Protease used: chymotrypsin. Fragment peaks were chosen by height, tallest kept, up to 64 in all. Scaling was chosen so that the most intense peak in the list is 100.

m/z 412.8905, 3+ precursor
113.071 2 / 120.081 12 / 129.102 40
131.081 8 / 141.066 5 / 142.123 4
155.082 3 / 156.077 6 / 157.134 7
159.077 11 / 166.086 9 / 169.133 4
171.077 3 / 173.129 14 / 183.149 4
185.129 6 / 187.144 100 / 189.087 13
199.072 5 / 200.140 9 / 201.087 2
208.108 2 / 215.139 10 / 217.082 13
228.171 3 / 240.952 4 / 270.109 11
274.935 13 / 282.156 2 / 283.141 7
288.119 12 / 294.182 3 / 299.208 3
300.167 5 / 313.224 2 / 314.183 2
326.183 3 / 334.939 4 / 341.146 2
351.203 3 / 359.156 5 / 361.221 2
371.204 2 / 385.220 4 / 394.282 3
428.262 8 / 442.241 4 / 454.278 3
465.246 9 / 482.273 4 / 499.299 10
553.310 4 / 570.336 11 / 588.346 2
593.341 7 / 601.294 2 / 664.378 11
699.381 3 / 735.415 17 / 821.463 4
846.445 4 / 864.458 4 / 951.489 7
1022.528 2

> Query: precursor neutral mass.
1235.650 Da, the result of (m/z minus 1.00728) times 3.

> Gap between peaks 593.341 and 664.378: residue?
A gap of 71.037 fits alanine (A), residue mass 71.037.

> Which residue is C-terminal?
Phenylalanine, written F.

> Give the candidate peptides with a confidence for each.
TLASEAAKNGKF - 0.99

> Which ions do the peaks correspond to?
120.081: Imm-F
166.086: y1
187.144: a2
215.139: b2
270.109: ASE-H2O internal
288.119: ASE internal
294.182: y2
300.167: KNG internal
314.183: AKN internal
351.203: y3
359.156: ASEA internal
371.204: AKNG internal
385.220: AAKN internal
428.262: KNGK internal
465.246: y4
593.341: y5
664.378: y6
735.415: y7
846.445: y8-H2O
864.458: y8
951.489: y9
1022.528: y10

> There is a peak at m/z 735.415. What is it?
For m/z 735.415, the assignment is y7: the last 7 residues (AAKNGKF), charge 1+.

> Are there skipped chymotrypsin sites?
No cut occurred after L2, so the count is 1.

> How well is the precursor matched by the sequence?
Error -1.1 ppm vs. calculated m/z 412.8909.